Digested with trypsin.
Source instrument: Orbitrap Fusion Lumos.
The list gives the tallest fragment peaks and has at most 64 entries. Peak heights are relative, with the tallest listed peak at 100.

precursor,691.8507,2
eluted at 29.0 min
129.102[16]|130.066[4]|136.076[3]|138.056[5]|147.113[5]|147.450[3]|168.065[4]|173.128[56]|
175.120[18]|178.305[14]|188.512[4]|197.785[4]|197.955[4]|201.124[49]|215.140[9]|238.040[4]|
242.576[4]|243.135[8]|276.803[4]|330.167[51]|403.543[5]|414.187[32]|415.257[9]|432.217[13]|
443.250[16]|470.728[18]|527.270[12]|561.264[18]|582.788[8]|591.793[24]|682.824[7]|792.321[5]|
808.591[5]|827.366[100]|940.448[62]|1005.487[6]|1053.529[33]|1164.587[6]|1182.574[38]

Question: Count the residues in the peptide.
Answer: A total of 11 residues.

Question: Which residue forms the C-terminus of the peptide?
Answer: Arginine (R).

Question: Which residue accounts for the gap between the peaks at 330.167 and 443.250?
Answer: Gap: 113.083 | Match: leucine or isoleucine (L/I) | Residue mass: 113.084

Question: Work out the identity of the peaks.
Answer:
| m/z | ion |
|---|---|
| 175.12 | y(1) +R |
| 432.22 | y(3) +QE |
| 561.26 | y(4) +E |
| 827.37 | y(6) +HE |
| 414.19 | y(6)²⁺ |
| 940.45 | y(7) +L |
| 470.73 | y(7)²⁺ |
| 1053.53 | y(8) +I |
| 527.27 | y(8)²⁺ |
| 1182.57 | y(9) +E |
| 591.79 | y(9)²⁺ |
| 201.12 | b(2) +TV |
| 330.17 | b(3) +E |
| 443.25 | b(4) +I |
| 582.79 | y(9)-H2O²⁺ |
| 173.13 | a(2) |
| 415.26 | a(4) |
| 215.14 | internal EI-CO |
| 243.14 | internal EI |

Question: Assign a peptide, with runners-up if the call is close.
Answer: TVEILHEEQER
Chance of being right: 0.99

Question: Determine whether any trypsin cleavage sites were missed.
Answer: None present.

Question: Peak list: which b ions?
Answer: b2, b3 and b4.

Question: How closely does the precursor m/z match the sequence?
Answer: The computed m/z is 691.8492; the error is therefore +2.2 ppm.

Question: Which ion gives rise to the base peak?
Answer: Peak at m/z 827.366, assigned y(6): the last 6 residues (HEEQER), charge 1+.